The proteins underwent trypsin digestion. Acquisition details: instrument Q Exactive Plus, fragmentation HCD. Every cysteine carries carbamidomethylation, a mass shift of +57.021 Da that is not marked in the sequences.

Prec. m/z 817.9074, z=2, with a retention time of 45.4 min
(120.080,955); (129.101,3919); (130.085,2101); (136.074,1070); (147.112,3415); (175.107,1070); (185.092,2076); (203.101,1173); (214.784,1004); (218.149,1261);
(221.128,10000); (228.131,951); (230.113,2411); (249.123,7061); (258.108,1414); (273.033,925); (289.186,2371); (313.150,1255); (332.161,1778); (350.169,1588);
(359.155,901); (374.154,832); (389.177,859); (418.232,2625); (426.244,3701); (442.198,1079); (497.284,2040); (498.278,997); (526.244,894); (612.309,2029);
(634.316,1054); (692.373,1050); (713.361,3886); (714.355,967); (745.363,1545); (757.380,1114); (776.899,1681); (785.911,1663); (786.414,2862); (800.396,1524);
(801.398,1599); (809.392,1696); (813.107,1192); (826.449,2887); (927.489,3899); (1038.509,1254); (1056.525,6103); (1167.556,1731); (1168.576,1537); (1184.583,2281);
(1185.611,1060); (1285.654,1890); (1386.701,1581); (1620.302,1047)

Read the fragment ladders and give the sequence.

From precursor m/z 817.9074 and charge 2+, the neutral mass comes to 1633.800 Da.

In the y series, reading runs from the C-terminus and begins at water plus a proton (19.018):
y1 147.112: +128.094 = K
y2 218.149: +71.037 = A
y3 289.186: +71.037 = A
y4 426.244: +137.058 = H
y5 497.284: +71.040 = A
y6 612.309: +115.025 = a gap consistent with D
y7 713.361: +101.052 = T
y8 826.449: +113.088 = L/I
y9 927.489: +101.040 = T
y10 1056.525: +129.036 = E
y11 1184.583: +128.058 = Q
Whole peptide (MH+) minus the last y ion: 450.22 = an unresolved gap

Starting from a proton (1.007), the b series reads from the N-terminus:
b2 249.123: +248.116 = a mass that would fit F + T
b3 350.169: +101.046 = T

b 350.169 plus y 1184.583 differs from the neutral mass plus two protons by 101.06 = T

These steps get as far as [gap 248.116]TTQETLT[gap 115.025]AHAAK, leaving the gaps open. I and L are not distinguished.

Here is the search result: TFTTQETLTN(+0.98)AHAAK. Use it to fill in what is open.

248.116 Da is TF, whose residues add up to 248.116.
115.025 Da is N(+0.98), whose residues add up to 115.027.
The peptide's calculated mass is 1633.795 Da.

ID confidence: 0.99
Interpreted peaks: 120.080 = imm. F, 129.101 = y1-H2O, 130.085 = y1-NH3, 147.112 = y1, 175.107 = int(TT-CO), 185.092 = int(TT-H2O), 203.101 = int(TT), 218.149 = y2, 221.128 = a2, 230.113 = int(TQ), 249.123 = b2, 258.108 = int(QE), 289.186 = y3, 332.161 = b3-H2O, 350.169 = b3, 359.155 = int(TQE), 426.244 = y4, 497.284 = y5, 612.309 = y6, 634.316 = y12-H2O²⁺, 713.361 = y7, 809.392 = precursor-NH3²⁺, 826.449 = y8, 927.489 = y9, 1038.509 = y10-H2O, 1056.525 = y10, 1167.556 = y11-NH3, 1184.583 = y11, 1285.654 = y12, 1386.701 = y13